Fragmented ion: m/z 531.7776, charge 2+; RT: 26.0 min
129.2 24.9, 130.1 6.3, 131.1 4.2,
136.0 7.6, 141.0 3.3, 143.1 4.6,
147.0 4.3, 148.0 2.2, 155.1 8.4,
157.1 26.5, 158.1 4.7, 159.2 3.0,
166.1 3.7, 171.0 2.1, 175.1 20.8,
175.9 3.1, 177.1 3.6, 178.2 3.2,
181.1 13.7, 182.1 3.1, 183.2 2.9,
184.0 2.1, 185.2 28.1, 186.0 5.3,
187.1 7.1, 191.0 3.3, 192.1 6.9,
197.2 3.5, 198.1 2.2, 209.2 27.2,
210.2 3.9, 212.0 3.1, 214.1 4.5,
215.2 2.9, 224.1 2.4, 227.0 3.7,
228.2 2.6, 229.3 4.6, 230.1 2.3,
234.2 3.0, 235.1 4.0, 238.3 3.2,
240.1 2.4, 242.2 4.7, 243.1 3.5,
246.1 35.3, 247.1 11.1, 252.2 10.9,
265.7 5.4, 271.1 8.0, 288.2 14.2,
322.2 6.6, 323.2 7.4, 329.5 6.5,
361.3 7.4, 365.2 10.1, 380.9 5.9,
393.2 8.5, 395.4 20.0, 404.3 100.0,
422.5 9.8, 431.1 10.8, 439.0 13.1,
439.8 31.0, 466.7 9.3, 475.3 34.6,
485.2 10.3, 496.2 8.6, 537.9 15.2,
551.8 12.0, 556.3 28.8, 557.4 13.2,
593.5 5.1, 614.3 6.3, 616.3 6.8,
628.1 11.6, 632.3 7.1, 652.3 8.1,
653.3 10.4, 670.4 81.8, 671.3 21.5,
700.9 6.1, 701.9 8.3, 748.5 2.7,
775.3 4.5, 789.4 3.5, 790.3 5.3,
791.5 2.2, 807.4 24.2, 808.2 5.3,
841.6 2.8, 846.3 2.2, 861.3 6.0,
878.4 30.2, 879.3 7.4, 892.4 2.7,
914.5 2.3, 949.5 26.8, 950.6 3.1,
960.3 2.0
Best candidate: IAAHNAYFR
Confidence in the match: 99%
Elemental formula: C49H71N15O12
Precursor error: -0.0 ppm
Explained intensity: 51%
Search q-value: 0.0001
Ions assigned:
| m/z | ion |
|---|---|
| 175.1 | y1 |
| 322.2 | y2 |
| 485.2 | y3 |
| 556.3 | y4 |
| 670.4 | y5 |
| 807.4 | y6 |
| 404.3 | y6 2+ |
| 878.4 | y7 |
| 439.8 | y7 2+ |
| 949.5 | y8 |
| 475.3 | y8 2+ |
| 185.2 | b2 |
| 393.2 | b4 |
| 653.3 | y5-NH3 |
| 365.2 | a4 |
| 157.1 | a2 or y1-H2O |
| 136.0 | imm(Y) |
| 557.4 | y4 isotope |
| 671.3 | y5 isotope |
| 808.2 | y6 isotope |
| 879.3 | y7 isotope |
| 950.6 | y8 isotope |

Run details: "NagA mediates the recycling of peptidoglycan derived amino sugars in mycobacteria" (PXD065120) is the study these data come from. The analysed material came from Mycolicibacterium smegmatis. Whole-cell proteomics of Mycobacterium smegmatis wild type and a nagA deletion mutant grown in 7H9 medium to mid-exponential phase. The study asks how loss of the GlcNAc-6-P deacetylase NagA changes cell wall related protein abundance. Experimental condition: material: whole cells; medium: Middlebrook 7H9; time: mid-exponential phase (OD600 0.8); genotype: nagA deletion mutant. The sample was digested using trypsin. The spectra were recorded on Orbitrap Fusion. MS2 resolution: low (0.5 m/z tolerance).